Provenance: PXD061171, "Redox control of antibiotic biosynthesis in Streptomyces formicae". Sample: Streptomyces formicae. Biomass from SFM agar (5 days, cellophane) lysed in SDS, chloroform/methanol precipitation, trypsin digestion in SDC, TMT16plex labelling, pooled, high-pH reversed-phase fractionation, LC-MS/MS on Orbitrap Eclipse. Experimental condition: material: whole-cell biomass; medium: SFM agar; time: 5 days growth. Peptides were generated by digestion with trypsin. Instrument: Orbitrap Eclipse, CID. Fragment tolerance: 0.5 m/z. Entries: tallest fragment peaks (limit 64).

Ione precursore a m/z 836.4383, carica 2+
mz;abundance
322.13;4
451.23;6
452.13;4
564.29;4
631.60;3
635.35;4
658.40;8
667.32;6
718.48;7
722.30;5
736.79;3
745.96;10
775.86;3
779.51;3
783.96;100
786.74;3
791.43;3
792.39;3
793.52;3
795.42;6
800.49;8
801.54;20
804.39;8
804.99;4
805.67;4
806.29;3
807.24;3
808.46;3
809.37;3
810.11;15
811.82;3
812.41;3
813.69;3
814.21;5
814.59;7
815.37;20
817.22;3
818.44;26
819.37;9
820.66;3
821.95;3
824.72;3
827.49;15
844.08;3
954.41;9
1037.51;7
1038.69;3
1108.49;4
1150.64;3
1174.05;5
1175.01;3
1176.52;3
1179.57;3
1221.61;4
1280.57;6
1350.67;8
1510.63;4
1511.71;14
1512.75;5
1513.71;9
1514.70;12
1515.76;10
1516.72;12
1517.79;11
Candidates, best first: {"(+304.21)-STAASMTPVAEFR": "very high, 99%"}
Modifications: a TMTpro tag on the N-terminus; Formula: C66[13C]7H119N17[15N]2O23S; Monoisotopic mass: 1670.8622 Da; Precursor error: -0.1 ppm; Neutral mass: 1670.862 Da; Residues whose order the peaks leave open: P8-V9, F12-R13
Assigned peaks:
| m/z | ion |
|---|---|
| 322.13 | y2 |
| 451.23 | y3 |
| 718.48 | y6 |
| 819.37 | y7 |
| 1037.51 | y9 |
| 1108.49 | y10 |
| 1179.57 | y11 |
| 1280.57 | y12 |
| 564.29 | b3 |
| 635.35 | b4 |
| 722.30 | b5 |
| 954.41 | b7 |
| 1150.64 | b9 |
| 1221.61 | b10 |
| 1350.67 | b11 |
| 827.49 | p-H2O^2+ |
| 1038.69 | y9 13C |